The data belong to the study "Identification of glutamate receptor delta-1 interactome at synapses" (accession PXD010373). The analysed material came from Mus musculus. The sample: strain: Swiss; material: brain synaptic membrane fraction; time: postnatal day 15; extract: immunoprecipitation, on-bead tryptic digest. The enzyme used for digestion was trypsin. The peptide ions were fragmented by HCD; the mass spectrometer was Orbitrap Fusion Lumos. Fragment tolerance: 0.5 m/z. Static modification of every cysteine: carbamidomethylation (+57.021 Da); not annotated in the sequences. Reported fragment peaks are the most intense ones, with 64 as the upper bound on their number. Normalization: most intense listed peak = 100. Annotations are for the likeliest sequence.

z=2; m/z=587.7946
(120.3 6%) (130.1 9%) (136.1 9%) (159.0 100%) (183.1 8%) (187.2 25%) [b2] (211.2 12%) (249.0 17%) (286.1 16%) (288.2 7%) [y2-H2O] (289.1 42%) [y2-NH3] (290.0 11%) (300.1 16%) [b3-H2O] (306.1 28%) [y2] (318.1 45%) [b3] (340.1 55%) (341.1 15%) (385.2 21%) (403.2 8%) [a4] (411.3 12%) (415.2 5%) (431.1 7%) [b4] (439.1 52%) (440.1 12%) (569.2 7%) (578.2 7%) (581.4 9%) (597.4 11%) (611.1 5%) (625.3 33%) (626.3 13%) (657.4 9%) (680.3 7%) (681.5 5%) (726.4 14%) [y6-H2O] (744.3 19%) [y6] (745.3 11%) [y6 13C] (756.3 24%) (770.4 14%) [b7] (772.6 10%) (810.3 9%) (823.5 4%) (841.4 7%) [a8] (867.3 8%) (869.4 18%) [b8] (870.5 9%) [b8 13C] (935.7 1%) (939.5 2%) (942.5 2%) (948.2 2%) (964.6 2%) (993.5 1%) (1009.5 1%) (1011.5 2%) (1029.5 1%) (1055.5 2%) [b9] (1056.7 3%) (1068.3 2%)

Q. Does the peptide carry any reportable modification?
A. No reportable modification.

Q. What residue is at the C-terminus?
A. T, threonine.

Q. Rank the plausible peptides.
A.
- EGMIPLEVWT	0.99

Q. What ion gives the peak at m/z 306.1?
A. mz=306.1; ion=y2; description=the last 2 residues (WT), charge 1+

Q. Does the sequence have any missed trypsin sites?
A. None were missed.